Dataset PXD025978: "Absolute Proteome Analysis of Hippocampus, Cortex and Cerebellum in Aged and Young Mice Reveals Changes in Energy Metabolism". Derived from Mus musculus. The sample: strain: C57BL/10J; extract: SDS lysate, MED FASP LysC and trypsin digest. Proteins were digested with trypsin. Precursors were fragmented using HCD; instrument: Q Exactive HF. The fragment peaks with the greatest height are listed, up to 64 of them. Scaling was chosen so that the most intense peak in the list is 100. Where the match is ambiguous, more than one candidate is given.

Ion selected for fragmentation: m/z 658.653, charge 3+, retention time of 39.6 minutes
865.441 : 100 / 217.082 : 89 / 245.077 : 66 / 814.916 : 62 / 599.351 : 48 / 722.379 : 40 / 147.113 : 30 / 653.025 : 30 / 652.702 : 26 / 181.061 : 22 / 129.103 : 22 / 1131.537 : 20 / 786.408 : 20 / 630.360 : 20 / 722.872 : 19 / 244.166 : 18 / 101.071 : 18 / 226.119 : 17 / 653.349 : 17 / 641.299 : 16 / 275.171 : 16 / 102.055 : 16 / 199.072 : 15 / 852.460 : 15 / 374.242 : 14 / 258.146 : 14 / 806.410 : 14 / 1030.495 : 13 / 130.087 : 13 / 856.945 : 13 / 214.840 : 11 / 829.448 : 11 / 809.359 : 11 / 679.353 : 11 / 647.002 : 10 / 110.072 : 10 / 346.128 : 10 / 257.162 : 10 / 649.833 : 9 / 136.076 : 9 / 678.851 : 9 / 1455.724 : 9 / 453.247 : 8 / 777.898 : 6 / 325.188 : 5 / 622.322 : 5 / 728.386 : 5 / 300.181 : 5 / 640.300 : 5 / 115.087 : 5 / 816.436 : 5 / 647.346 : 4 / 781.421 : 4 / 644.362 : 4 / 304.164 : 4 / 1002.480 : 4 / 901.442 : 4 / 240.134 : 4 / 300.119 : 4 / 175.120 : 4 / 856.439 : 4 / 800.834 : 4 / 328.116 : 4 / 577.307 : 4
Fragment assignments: 147.113 = y1 +K | 275.171 = y2 +Q | 374.242 = y3 +V | 599.351 = y5 +PQ | 300.181 = y5^2 | 728.386 = y6 +E | 829.448 = y7 +T | 622.322 = y10^2 +REE | 678.851 = y11^2 +L | 722.379 = y12^2 +S | 786.408 = y13^2 +Q | 814.916 = y14^2 +G | 865.441 = y15^2 +T | 245.077 = b2 +DE | 346.128 = b3 +T | 129.103 = y1-H2O | 130.087 = y1-NH3 | 257.162 = y2-H2O | 258.146 = y2-NH3 | 777.898 = y13-NH3^2 | 806.410 = y14-NH3^2 | 856.439 = y15-H2O^2 | 328.116 = b3-H2O | 217.082 = a2 | 226.119 = int. PQ | 325.188 = int. PQV | 453.247 = int. PQVQ | 101.071 = immonium Q | 102.055 = immonium E | 679.353 = y11^2 13C
Assignment: DETGQSLREETEPQVQK
Confidence in the match: 0.99
Formula: C80H132N24O34
Theoretical neutral mass: 1972.9338 Da
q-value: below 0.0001
Taxon: Mus musculus
Neutral mass: 1972.937 Da